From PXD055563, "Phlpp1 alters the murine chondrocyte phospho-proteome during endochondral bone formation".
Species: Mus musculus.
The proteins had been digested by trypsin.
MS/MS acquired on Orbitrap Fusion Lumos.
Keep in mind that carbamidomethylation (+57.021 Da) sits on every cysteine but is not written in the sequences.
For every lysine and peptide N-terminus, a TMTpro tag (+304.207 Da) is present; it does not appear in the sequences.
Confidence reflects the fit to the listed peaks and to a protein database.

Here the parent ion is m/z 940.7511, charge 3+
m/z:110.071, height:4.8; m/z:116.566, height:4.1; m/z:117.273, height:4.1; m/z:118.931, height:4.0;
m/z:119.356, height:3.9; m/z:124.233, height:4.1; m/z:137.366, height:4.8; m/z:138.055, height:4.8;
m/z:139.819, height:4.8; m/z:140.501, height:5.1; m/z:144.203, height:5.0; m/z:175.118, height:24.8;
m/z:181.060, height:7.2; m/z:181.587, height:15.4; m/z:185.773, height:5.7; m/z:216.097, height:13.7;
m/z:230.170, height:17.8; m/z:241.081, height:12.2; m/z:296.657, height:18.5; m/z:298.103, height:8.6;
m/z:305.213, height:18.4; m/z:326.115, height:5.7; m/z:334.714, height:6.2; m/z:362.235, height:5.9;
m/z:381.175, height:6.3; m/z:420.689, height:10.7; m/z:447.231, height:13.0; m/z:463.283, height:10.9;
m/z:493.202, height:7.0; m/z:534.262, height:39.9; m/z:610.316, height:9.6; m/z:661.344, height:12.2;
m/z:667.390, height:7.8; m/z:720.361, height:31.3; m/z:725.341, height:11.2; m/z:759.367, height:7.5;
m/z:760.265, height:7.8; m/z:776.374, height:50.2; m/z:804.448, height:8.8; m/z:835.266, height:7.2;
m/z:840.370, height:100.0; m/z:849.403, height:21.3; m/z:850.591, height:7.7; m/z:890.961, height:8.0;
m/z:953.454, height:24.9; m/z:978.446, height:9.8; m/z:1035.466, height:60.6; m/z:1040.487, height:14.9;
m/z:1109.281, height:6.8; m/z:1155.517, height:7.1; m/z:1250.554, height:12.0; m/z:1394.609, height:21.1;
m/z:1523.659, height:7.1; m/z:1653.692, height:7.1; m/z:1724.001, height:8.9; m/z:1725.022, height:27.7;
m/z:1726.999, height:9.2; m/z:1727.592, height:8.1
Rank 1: GTM[+15.9949]DDISQEEGSSQGEESVSGSQR
P(correct): 99%
Mods: oxidation on M3 | Elemental formula: C103[13C]7H179N31[15N]2O51S | Calculated mass: 2819.2324 Da | Explained intensity: 63% | Protein: Structural maintenance of chromosomes protein 1A (Smc1a, Q9CU62) | Location: 945-968 | Organism: Mus musculus | Order taken from the database: Q8-E9, G11-S12, S13-Q14, S18-V19, G21-Q23
Annotation: 175.118 y1; 216.097 internal SQ; 305.213 cleaved tag; 362.235 b1; 447.231 y4; 463.283 b2; 534.262 y5; 610.316 b3; 661.344 b4-CH4SO; 720.361 y7; 725.341 b4; 776.374 b5-CH4SO; 840.370 b5; 849.403 y8; 953.454 b6; 978.446 y9; 1035.466 y10; 1040.487 b7; 1250.554 y12; 1394.609 y14; 1523.659 y15